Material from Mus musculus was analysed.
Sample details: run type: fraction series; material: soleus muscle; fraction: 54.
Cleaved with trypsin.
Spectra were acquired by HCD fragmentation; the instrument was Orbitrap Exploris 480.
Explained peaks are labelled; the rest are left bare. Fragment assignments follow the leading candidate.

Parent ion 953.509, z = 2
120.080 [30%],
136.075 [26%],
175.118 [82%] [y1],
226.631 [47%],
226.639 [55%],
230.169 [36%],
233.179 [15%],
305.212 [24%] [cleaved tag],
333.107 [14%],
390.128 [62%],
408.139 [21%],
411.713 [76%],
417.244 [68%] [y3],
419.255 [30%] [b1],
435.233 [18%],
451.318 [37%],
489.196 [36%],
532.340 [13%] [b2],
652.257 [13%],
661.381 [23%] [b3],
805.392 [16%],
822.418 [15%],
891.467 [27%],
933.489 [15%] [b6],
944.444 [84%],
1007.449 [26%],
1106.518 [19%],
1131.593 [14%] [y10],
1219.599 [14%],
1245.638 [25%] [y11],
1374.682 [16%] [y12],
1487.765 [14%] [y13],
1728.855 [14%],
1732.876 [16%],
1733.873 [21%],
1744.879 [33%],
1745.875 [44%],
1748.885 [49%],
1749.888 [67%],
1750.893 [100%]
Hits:
1. [TMTpro]-NLENGTLQLSDLER [confident]
PTMs: a TMTpro tag on the N-terminus
Molecular formula: C74[13C]7H137N21[15N]2O29
Taxon: Mus musculus
Measured neutral mass: 1905.003 Da
Residues whose order the peaks leave open: G5-T6, L7-D11, L12-E13